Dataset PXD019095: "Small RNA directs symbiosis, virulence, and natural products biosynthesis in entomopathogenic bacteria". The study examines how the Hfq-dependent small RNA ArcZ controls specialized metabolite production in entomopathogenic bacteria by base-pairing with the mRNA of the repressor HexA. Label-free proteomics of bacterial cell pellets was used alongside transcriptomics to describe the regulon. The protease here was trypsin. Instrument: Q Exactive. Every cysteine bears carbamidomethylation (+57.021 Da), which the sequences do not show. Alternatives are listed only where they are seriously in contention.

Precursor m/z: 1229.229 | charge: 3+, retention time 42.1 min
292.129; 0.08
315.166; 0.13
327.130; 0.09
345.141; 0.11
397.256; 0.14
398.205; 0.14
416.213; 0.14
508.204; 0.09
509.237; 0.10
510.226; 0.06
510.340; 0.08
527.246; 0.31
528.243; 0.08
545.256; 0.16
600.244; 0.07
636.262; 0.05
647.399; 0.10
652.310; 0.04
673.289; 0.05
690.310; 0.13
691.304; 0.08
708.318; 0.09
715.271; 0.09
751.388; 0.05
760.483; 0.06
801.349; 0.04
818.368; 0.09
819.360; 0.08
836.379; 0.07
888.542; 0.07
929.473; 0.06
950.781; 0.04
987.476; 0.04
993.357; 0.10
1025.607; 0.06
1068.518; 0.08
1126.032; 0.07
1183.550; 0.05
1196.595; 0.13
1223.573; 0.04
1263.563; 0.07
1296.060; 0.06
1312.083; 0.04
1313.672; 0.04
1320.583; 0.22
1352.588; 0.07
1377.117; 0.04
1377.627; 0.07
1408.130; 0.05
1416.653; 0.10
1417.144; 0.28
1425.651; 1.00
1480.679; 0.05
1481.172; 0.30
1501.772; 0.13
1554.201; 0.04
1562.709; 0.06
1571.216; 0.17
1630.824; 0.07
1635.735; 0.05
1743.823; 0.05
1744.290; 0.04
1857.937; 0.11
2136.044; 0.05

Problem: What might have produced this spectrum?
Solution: SINTEYQPINCDDYDNLESTCQHQLHLHIK
Estimated probability: 99%

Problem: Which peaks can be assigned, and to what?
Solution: {"397.26": "y3", "510.34": "y4", "647.40": "y5", "760.48": "y6", "888.54": "y7", "1025.61": "y8", "1501.77": "y12", "751.39": "y12++", "1630.82": "y13", "1857.94": "y15", "929.47": "y15++", "2136.04": "y17", "1068.52": "y17++", "1126.03": "y18++", "1183.55": "y19++", "1263.56": "y20++", "1377.12": "y22++", "1425.65": "y23++", "1571.22": "y25++", "1635.74": "y26++", "315.17": "b3", "416.21": "b4", "545.26": "b5", "708.32": "b6", "836.38": "b7", "1320.58": "b11", "1416.65": "y23-H2O++", "1417.14": "y23-NH3++", "1480.68": "y24-H2O++", "1481.17": "y24-NH3++", "1562.71": "y25-NH3++", "398.21": "b4-H2O", "527.25": "b5-H2O", "690.31": "b6-H2O", "818.37": "b7-H2O", "819.36": "b7-NH3", "292.13": "internal-YQ", "327.13": "internal-NTE-H2O", "345.14": "internal-NTE", "508.20": "internal-NTEY", "600.24": "internal-PINCD", "715.27": "internal-PINCDD", "528.24": "b5-H2O M+1", "691.30": "b6-H2O M+1", "1377.63": "y22++ M+1"}

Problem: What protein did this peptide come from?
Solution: Rho-binding antiterminator (rof, A0A6L9JK68), residues 2 to 31.

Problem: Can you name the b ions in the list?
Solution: b3, b4, b5, b6, b7 and b11.

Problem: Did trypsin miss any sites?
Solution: Zero missed sites.

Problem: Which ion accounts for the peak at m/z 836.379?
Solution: The ion observed at m/z 836.379 is b7. It represents the first 7 residues (SINTEYQ), charge 1+.